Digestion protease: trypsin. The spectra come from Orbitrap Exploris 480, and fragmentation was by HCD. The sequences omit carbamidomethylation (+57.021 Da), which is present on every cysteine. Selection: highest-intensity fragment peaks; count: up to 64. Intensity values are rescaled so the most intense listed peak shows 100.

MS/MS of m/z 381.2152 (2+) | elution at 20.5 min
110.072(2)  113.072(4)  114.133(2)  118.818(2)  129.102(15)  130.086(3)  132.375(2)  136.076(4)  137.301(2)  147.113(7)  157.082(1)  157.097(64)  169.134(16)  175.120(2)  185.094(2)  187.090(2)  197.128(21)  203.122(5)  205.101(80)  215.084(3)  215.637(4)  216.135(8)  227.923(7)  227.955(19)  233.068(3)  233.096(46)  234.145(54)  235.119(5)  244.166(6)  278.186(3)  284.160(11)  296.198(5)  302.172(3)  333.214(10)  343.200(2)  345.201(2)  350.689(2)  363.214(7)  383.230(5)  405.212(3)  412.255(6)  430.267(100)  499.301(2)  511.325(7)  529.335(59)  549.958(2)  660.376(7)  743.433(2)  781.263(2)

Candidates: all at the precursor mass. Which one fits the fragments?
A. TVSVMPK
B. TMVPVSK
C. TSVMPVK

Select B (TMVPVSK).

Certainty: 0.99
Interpreted peaks: 129.102 (y1-H2O), 130.086 (y1-NH3), 147.113 (y1), 169.134 (VP-CO internal), 197.128 (VP internal), 205.101 (a2), 215.084 (b2-H2O), 215.637 (y4^2), 216.135 (y2-H2O), 233.096 (b2), 234.145 (y2), 284.160 (PVS internal), 296.198 (VPV internal), 333.214 (y3), 383.230 (VPVS internal), 412.255 (y4-H2O), 430.267 (y4), 511.325 (y5-H2O), 529.335 (y5), 660.376 (y6)